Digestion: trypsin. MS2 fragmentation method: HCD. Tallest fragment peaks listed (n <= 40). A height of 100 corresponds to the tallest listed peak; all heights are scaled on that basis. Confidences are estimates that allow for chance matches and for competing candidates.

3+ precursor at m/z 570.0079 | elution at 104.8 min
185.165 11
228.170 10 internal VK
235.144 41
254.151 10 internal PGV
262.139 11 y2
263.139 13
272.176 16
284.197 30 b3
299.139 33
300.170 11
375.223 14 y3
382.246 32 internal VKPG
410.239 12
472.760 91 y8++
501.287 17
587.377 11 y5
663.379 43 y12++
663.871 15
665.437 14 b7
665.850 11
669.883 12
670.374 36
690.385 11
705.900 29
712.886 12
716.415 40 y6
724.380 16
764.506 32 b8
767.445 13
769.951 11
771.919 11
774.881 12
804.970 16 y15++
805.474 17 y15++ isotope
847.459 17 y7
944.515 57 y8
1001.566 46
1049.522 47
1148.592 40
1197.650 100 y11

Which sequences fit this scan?
VAIVKPGVPMEIVLN[Deamidated]K
Estimated confidence: 99%

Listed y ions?
y2, y3, y5, y6, y7, y8, y11, y12 and y15.

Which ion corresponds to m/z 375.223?
The ion at m/z 375.223 is y3, corresponding to the last 3 residues (LNK), charge 1+.